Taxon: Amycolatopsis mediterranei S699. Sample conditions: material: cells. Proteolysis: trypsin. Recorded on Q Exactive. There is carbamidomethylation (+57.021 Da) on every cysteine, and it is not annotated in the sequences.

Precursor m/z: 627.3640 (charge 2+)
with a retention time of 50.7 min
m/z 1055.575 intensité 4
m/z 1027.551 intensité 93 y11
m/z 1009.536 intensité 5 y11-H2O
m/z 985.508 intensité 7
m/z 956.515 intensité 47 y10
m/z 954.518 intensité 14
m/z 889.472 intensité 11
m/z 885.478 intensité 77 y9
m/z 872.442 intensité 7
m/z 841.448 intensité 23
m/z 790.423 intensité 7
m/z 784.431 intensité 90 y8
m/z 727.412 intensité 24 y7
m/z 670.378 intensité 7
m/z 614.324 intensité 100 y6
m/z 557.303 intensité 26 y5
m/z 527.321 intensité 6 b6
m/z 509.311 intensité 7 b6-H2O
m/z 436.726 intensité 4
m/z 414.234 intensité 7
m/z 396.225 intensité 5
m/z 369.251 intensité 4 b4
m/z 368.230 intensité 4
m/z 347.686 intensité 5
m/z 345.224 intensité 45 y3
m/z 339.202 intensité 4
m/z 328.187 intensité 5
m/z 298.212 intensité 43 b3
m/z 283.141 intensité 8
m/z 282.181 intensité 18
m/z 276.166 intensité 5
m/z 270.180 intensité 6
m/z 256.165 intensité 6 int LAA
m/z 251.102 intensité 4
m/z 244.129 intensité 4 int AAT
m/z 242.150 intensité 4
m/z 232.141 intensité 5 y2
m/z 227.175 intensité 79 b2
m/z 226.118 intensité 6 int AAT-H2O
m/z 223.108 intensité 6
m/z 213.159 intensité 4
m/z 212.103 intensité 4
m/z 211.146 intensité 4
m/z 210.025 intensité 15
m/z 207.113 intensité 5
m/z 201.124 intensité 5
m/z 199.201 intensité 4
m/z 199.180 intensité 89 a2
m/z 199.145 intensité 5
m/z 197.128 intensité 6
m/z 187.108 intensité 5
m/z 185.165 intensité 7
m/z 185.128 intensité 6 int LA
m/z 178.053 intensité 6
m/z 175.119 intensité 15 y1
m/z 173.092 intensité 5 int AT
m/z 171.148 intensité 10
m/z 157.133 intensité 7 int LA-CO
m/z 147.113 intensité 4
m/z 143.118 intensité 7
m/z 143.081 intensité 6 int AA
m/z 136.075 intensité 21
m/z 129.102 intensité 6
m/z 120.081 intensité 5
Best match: LLAATGIGPDLGR
ID confidence: high, 99%
Molecular formula: C55H96N16O17; Precursor error: -0.4 ppm; Share of listed intensity explained: 73%; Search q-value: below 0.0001; Source protein: 3-(3-hydroxyphenyl)propionate hydroxylase (mhpA, A0A9R0NR78); Position in protein: 54-66; Species: Amycolatopsis mediterranei; Neutral mass: 1252.713 Da; Order taken from the database: P9-D10